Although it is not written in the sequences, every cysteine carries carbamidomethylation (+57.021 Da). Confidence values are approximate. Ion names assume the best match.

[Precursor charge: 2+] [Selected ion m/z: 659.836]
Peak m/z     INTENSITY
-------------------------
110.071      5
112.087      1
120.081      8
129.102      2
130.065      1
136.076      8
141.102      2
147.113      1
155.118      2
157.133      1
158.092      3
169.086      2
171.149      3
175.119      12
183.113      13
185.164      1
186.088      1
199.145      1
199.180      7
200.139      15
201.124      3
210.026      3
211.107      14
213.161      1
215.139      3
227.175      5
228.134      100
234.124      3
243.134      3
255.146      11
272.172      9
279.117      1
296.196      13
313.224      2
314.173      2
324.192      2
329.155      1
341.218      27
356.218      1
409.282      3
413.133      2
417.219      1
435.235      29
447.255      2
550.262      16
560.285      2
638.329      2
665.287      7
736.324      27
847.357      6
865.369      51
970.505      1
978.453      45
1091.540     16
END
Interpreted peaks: y1 +R 175.12, y2 +P 272.17, y3 +Y 435.24, y4 +D 550.26, y5 +D 665.29, y6 +A 736.32, y7 +E 865.37, y8 +L 978.45, y9 +I 1091.54, b2 +LN 228.13, b3 +I 341.22, y1-NH3 158.09, y2-NH3 255.15, y7-H2O 847.36, b2-NH3 211.11, b3-NH3 324.19, a2 200.14, a3 313.22, internal IL-CO 199.18, internal LE-CO 215.14, internal IL 227.18, internal LE 243.13, internal LEA 314.17, internal ILE 356.22, imm R-NH3 112.09, imm Y 136.08
Ranking: {"LNILEADDYPR": 0.99}
Modified residues: none
Molecular formula: C58H91N15O20
Monoisotopic mass: 1317.6565 Da
Bonds covered: 9 of 10
Species: Synechococcus elongatus
Order taken from the database: L1-N2

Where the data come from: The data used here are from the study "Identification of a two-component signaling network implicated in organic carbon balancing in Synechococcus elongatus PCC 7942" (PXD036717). Species of origin: Synechococcus elongatus PCC 7942 = FACHB-805. APEX2 proximity labeling with biotin phenol and H2O2, streptavidin enrichment, SDS-PAGE, in-gel trypsin digestion; nanoLC C18 with Easy-nLC 1000, Q Exactive, top-15 DDA with HCD. Sample conditions: strain: PCC 7942; material: cells; genotype: sucrose export strain (CscB-SPS); extract: streptavidin-enriched biotinylated proteins; comparison: RpaA-APEX2 bait versus parent strain without fusion. The proteins underwent trypsin digestion. MS/MS acquired on Q Exactive. Note that fragments of known charge are reported as if singly charged.